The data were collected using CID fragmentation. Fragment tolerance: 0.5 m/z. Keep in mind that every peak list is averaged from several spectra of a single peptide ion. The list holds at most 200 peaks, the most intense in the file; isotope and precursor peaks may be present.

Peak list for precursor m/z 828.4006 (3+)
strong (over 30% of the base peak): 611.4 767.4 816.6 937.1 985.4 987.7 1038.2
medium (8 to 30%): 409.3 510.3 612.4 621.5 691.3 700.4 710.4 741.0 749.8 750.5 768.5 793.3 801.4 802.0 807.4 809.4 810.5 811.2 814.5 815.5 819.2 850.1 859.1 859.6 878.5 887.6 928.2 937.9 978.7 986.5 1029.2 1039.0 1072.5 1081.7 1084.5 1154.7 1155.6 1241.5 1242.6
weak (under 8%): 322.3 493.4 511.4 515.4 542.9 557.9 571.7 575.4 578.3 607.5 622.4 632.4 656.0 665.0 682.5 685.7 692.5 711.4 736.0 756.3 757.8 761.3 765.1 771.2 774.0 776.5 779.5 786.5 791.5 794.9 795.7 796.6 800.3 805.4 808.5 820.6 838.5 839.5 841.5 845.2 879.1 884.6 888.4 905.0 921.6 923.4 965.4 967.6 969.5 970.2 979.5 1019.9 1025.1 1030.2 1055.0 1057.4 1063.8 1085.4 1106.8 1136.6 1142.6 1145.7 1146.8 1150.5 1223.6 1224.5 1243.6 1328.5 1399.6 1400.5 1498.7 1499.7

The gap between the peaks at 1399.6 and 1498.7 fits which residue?
Gap 99.1: valine (V), residue mass 99.1.

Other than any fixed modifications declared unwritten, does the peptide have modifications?
Yes, this peptide carries oxidation on M15.

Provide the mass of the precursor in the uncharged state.
Result 2482.180 Da; calc: (m/z − 1.00728) × 3.

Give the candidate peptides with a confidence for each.
SPSYDDLNHLVSAVM(ox)AGVTTSFR
Posterior probability: 99%

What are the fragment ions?
ion	m/z
y2	322.3
y3	409.3
y4	510.3
y5	611.4
y6	710.4
y7	767.4
y8	838.5
y9	985.4
y10	1084.5
y11	1155.6
y11^2+	578.3
y12	1242.6
y15^2+	796.6
y19^2+	1025.1
b10	1142.6
b11	1241.5
b11^2+	621.5
b12^2+	665.0
b13	1399.6
b13^2+	700.4
b14	1498.7
b14^2+	749.8
b16^2+	859.1
b17^2+	887.6
b18^2+	937.1
b19^2+	987.7
b20^2+	1038.2
b21^2+	1081.7
b11-18	1223.6
b13-18^2+	691.3
b14-18^2+	741.0
b15-18^2+	814.5
b16-18^2+	850.1
b17-18^2+	878.5
b18-18^2+	928.2
b19-18^2+	978.7
b20-18^2+	1029.2
b21-18^2+	1072.5
y4 13C	511.4
y5 13C	612.4
y6 13C	711.4
y7 13C	768.5
y8 13C	839.5
y9 13C	986.5
y10 13C	1085.4
y12 13C	1243.6
b13 13C	1400.5
b14 13C	1499.7

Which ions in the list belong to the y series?
y2, y3, y4, y5, y6, y7, y8, y9, y10, y11, y12, y15 and y19.

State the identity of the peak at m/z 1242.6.
You are looking at y12 at m/z 1242.6, which corresponds to the last 12 residues (SAVMAGVTTSFR), charge 1+.

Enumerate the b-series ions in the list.
b10, b11, b12, b13, b14, b16, b17, b18, b19, b20 and b21.

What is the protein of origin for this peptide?
Tubulin beta chain (nda3, P05219), residues 219 to 241.